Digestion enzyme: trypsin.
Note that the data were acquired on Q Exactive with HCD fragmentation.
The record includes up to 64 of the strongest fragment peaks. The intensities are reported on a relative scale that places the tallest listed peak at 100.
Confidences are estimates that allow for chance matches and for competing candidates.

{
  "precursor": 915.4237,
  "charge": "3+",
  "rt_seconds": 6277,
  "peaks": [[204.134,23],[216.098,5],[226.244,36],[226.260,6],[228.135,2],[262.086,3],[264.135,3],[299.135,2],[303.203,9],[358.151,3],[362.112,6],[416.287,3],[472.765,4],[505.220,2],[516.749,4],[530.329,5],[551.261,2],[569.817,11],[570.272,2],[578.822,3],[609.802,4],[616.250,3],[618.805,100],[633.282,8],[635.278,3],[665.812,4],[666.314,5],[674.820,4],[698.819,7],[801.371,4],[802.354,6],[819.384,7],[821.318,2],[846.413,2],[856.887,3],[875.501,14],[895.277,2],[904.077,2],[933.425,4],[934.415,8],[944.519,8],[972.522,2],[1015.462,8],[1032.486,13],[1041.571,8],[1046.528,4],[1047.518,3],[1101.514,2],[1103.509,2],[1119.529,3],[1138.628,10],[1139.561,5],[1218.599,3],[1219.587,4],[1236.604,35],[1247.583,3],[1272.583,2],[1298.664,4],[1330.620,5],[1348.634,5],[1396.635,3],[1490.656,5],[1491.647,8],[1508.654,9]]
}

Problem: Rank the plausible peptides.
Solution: WGNFQSVNVSQTC[+57.0215]PPS[+79.9663]PTFNLVGK
Confidence: 0.99
Alternatives: -

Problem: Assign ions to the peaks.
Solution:
618.805 → y11++
1236.604 → y11
204.134 → y2
875.501 → y8
1032.486 → b9
569.817 → y11-H3PO4++
1138.628 → y11-H3PO4
303.203 → y3
1508.654 → b13
944.519 → y9-H3PO4
1491.647 → b13-NH3
1015.462 → b9-NH3
1041.571 → y10-H3PO4
633.282 → b5
698.819 → y12++
819.384 → b7
362.112 → internal PPS[+79.9663]
802.354 → b7-NH3
216.098 → internal QS
1490.656 → b13-H2O
1330.620 → b12-H2O
1139.561 → y10
530.329 → y5
1348.634 → b12
933.425 → b8
1219.587 → y11-NH3
609.802 → y11-H2O++
472.765 → y9-H3PO4++
801.371 → b7-H2O
1298.664 → y12-H3PO4
616.250 → b5-NH3
856.887 → y15++
1396.635 → y12
1218.599 → y11-H2O
358.151 → b3
262.086 → internal TC[+57.0215]
416.287 → y4
1247.583 → b11
1119.529 → b10
570.272 → y10++
1101.514 → b10-H2O
228.135 → internal NL
505.220 → b4